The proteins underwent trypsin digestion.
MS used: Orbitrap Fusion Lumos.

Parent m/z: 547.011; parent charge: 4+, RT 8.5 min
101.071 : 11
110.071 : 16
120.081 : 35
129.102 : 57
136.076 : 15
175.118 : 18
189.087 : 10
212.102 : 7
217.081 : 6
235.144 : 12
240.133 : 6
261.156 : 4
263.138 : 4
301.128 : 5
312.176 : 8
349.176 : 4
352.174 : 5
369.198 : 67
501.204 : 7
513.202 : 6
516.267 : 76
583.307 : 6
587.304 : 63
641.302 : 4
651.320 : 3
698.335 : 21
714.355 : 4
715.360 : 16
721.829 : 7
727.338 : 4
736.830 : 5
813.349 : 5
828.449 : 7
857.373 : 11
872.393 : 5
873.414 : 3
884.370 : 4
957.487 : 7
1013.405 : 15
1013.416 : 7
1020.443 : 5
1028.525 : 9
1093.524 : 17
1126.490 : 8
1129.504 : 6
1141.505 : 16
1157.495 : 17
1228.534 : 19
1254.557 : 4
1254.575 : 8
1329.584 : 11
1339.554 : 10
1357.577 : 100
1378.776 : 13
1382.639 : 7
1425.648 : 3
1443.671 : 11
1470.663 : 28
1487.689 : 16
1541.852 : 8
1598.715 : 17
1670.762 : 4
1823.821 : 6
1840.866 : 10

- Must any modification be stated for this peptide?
  No, none to report.

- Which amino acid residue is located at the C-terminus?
  Arginine, R.

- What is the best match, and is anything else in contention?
  SEKPNWDYHAEIQAFGHR, secure

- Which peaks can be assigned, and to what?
  175.12 → y1
312.18 → y2
369.20 → y3
516.27 → y4
587.30 → y5
715.36 → y6
828.45 → y7
957.49 → y8
1028.53 → y9
1443.67 → y12
872.39 → y14 2+
217.08 → b2
857.37 → b7
1020.44 → b8
1157.50 → b9
1228.53 → b10
1357.58 → b11
1470.66 → b12
1598.72 → b13
352.17 → y3-NH3
698.34 → y6-NH3
1425.65 → y12-H2O
1823.82 → y15-NH3
1339.55 → b11-H2O
189.09 → a2
1129.50 → a9
1329.58 → a11
212.10 → PN internal
301.13 → NW internal
101.07 → imm Q
110.07 → imm H
120.08 → imm F
136.08 → imm Y

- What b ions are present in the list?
  b2, b7, b8, b9, b10, b11, b12 and b13.